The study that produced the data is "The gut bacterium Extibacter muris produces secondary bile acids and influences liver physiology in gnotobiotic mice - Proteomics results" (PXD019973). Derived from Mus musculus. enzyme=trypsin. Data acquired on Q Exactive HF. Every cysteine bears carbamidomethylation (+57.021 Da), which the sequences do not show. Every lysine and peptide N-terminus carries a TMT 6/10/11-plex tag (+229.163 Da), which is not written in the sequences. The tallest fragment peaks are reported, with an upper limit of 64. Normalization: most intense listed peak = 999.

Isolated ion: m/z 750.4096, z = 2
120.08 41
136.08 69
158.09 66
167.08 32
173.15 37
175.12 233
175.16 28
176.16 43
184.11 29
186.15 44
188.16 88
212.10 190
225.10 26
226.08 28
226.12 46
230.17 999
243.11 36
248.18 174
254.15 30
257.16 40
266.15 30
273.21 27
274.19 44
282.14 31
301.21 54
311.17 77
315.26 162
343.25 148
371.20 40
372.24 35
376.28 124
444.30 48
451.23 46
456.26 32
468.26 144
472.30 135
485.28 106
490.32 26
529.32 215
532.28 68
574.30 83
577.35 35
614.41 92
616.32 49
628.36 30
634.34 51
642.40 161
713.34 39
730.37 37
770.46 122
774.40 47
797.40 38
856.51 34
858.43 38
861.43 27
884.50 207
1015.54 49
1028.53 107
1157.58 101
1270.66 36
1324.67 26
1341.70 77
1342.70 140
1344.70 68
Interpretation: IEGIQNMPNVR
Assignment confidence: very likely
Other possibilities: -
Calculated monoisotopic mass: 1498.8129 Da | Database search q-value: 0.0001 | Precursor neutral mass: 1498.805 Da | Order not shown by the fragments: P8-N9
Annotation: 158.09 = y1-NH3+, 175.12 = y1+, 184.11 = internal-PN-CO, 212.10 = internal-PN, 230.17 = intact tag, 243.11 = internal-QN, 257.16 = y2-NH3+, 274.19 = y2+, 311.17 = internal-PNV, 315.26 = a1+, 343.25 = b1+, 371.20 = y3-NH3+, 444.30 = a2+, 468.26 = y4-NH3+, 472.30 = b2+, 485.28 = y4+, 529.32 = b3+, 614.41 = a4+, 616.32 = y5+, 642.40 = b4+, 713.34 = y6-NH3+, 730.37 = y6+, 770.46 = b5+, 856.51 = a6+, 858.43 = y7+, 884.50 = b6+, 1015.54 = b7+, 1028.53 = y9+, 1157.58 = y10+